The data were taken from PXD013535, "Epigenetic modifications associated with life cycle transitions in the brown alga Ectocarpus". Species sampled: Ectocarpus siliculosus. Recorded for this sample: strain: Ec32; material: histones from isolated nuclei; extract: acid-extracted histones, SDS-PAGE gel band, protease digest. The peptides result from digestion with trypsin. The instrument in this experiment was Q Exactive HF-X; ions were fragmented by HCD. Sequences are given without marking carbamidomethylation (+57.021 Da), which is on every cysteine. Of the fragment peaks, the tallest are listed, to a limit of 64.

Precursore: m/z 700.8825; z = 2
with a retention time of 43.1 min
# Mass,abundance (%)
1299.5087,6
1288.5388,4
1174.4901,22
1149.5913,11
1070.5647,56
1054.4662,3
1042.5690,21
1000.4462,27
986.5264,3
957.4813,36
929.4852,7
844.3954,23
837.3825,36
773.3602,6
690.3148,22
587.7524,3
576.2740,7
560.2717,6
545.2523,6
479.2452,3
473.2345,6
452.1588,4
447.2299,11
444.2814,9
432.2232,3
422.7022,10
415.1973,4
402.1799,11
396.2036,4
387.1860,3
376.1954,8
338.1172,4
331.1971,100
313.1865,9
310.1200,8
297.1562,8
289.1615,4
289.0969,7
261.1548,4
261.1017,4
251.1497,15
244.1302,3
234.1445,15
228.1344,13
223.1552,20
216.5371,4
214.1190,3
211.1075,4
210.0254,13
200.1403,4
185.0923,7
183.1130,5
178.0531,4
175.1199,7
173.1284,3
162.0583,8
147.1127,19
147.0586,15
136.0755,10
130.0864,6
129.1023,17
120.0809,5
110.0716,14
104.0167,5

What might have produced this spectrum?
R(+14.02)VCDEVAIIPSK (prob. 0.99)

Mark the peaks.
129.1023 [y1-H2O] | 130.0864 [y1-NH3] | 147.1127 [y1] | 185.0923 [internal PS] | 234.1445 [y2] | 313.1865 [y3-H2O] | 331.1971 [y3] | 387.1860 [b6++] | 422.7022 [b7++] | 444.2814 [y4] | 479.2452 [b8++] | 545.2523 [b4] | 773.3602 [b6] | 844.3954 [b7] | 929.4852 [a8] | 957.4813 [b8] | 1042.5690 [a9] | 1070.5647 [b9]

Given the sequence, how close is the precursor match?
The mass error is +0.8 ppm, as the calculated m/z is 700.8819.

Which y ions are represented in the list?
y1, y2, y3 and y4.

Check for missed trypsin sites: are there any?
No missed sites.

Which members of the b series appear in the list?
b4, b6, b7, b8 and b9.